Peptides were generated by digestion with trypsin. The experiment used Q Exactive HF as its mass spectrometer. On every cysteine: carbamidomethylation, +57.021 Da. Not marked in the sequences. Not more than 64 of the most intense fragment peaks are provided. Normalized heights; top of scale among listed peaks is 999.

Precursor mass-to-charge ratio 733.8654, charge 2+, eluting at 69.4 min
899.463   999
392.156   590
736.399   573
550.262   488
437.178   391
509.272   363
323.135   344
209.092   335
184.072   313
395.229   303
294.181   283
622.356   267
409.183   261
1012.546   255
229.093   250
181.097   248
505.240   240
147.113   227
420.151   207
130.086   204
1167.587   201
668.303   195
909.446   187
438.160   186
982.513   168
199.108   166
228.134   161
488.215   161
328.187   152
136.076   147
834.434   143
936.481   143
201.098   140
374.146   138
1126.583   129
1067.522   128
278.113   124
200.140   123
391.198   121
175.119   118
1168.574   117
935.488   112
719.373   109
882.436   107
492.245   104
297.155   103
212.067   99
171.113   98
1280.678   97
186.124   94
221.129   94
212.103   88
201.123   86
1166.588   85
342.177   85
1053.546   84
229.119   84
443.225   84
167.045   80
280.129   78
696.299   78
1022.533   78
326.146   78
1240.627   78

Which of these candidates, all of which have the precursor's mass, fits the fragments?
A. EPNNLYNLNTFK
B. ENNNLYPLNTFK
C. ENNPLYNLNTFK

Candidate A.

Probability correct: 99%
Assigned peaks: 147.113 is y1, 294.181 is y2, 395.229 is y3, 509.272 is y4, 622.356 is y5, 736.399 is y6, 899.463 is y7, 1012.546 is y8, 1126.583 is y9, 1240.627 is y10, 130.086 is y1-NH3, 492.245 is y4-NH3, 719.373 is y6-NH3, 882.436 is y7-NH3, 209.092 is b2-H2O, 323.135 is b3-H2O, 437.178 is b4-H2O, 438.160 is b4-NH3, 550.262 is b5-H2O, 199.108 is a2, 200.140 is internal NL-CO, 201.098 is internal NN-CO, 212.103 is internal PN, 228.134 is internal NL, 229.093 is internal NN, 278.113 is internal YN, 326.146 is internal PNN, 342.177 is internal NNL, 391.198 is internal NLY, 443.225 is internal NLNT, 505.240 is internal NNLY, 136.076 is imm. Y